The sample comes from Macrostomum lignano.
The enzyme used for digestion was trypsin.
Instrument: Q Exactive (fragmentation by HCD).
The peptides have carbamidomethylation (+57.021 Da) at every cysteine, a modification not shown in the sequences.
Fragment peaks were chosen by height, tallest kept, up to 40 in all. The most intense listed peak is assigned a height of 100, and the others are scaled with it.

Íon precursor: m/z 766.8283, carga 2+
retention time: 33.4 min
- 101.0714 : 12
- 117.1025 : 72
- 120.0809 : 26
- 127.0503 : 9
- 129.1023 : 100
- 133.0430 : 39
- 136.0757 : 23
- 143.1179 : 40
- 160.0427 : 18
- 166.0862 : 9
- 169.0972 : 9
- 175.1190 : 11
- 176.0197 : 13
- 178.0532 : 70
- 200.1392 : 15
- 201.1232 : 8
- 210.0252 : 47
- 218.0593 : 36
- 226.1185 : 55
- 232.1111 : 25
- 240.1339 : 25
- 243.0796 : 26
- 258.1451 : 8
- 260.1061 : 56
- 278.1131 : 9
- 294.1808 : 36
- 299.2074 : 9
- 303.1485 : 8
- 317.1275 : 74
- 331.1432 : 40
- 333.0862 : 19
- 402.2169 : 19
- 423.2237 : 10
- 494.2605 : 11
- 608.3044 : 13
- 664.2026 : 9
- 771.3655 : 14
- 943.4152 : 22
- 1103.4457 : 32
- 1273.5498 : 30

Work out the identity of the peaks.
166.09 y1 +F | 294.18 y2 +K | 423.22 y3 +E | 494.26 y4 +A | 608.30 y5 +N | 771.37 y6 +Y | 943.42 y8 +GD | 1103.45 y9 +C | 1273.55 y11 +GL | 260.11 b2 +VC | 317.13 b3 +G | 232.11 a2 | 331.14 int CGL | 333.09 int CGD | 120.08 imm F | 133.04 imm C(cam) | 136.08 imm Y

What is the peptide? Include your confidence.
VCGLCGDYNAEKF
How sure: 0.99
Could also be: none